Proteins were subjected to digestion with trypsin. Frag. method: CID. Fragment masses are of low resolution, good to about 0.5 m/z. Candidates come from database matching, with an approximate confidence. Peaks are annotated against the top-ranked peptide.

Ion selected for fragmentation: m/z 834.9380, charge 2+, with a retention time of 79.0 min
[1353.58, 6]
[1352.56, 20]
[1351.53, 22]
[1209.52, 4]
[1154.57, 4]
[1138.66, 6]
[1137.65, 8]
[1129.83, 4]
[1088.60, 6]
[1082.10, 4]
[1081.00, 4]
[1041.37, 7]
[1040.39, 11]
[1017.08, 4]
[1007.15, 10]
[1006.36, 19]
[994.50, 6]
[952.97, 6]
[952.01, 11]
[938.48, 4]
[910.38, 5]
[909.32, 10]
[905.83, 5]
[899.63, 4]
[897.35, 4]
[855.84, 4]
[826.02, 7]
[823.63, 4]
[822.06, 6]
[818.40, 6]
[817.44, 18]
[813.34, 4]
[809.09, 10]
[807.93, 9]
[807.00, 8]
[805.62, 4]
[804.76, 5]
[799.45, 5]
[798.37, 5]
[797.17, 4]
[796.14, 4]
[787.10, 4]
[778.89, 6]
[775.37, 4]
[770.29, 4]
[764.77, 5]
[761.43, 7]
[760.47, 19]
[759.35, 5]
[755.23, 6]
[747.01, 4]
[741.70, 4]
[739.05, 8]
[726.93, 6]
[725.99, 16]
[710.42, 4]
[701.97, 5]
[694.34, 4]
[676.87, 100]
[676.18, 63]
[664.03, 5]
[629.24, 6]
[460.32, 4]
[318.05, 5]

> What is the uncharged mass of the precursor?
With 1.00728 as the proton mass, (m/z − 1.00728) × 2 = 1667.861 Da.

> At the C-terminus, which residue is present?
That is lysine (K).

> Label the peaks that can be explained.
y4 460.32
y6 +FS 694.34
y8 +SQ 909.32
y9 +M 1040.39
y12 +PDV 1351.53
y12^2 676.18
y13^2 +V 725.99
b3 +AFV 318.05
b6 +PDV 629.24
b7 +M 760.47
b11 1209.52
b7 13C 761.43
y8 13C 910.38
y9 13C 1041.37
y12 13C 1352.56

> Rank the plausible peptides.
AFVPDVMSQFSTIVK, 99%